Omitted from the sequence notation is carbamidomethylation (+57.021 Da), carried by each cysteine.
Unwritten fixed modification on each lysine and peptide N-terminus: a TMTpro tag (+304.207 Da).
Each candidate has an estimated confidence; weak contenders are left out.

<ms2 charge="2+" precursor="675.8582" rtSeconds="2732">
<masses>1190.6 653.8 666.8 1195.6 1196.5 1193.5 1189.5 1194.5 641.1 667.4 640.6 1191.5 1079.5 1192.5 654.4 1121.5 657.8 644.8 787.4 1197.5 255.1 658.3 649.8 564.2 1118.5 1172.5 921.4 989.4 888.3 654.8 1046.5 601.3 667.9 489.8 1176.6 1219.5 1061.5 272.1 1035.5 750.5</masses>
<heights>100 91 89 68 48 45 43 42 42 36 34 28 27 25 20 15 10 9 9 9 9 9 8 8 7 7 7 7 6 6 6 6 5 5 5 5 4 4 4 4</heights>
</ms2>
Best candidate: GTTWGNGTPR
Reliability: 0.99
Molecular formula: C52[13C]7H92N16[15N]2O18
Theoretical neutral mass: 1349.7013 Da
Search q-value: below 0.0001
From protein: Putative secreted protein (KY5_0172, A0A291Q0G6)
Position in protein: 271-280
Species: Streptomyces formicae
Measured neutral mass: 1349.702 Da
Fragment matches: [(255.1, "y2-NH3"), (272.1, "y2"), (564.2, "b3"), (601.3, "y6"), (666.8, "prec-H2O²⁺"), (750.5, "b4"), (787.4, "y7"), (888.3, "y8"), (921.4, "b6"), (989.4, "y9"), (1061.5, "b8-H2O"), (1079.5, "b8"), (1176.6, "b9")]

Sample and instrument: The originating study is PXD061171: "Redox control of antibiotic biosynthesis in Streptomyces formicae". The sample under study is from Streptomyces formicae. Sample conditions: material: whole-cell biomass; medium: SFM agar; time: 5 days growth. Enzyme: trypsin. Instrument: Orbitrap Eclipse; fragmentation: CID. Fragment tolerance: 0.5 m/z.